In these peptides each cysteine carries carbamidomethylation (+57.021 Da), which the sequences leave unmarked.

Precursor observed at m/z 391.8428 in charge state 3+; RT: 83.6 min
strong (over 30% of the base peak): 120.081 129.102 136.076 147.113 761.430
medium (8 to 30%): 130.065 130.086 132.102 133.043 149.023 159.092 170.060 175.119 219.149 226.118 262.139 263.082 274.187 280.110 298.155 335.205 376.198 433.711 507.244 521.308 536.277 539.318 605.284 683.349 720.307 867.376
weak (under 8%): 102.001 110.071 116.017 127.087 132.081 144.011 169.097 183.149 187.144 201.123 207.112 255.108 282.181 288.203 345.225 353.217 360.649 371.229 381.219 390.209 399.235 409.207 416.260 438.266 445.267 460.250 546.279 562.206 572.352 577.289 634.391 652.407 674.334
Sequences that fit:
#1 CFDRWFDK (confidence 99%)
PTMs: only the fixed ones
Molecular formula: C54H72N14O14S
Error: -0.6 ppm
Explained intensity: 42%
Bond coverage: 6 of 7
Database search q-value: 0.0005
Protein match: Carnitine O-palmitoyltransferase 1, liver isoform (Cpt1a, P97742)
Position in protein: 448-455
Organism: Mus musculus
Neutral mass: 1172.507 Da
Peak annotations:
imm. F: 120.081
y1-H2O: 129.102
y1: 147.113
y1-NH3: 130.086
imm. W: 159.092
y6(2+): 433.711
a1: 133.043
y7(2+): 507.244
y2: 262.139
a2: 280.110
int. FDRW: 605.284
y5(2+): 376.198
b4-NH3: 562.206
y3: 409.207

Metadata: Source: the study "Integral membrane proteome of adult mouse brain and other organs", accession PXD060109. The material is from Mus musculus. Experimental condition: genotype: wild type; material: lung; extract: integral membrane fraction (carbonate-extracted); time: adult. Protease: trypsin.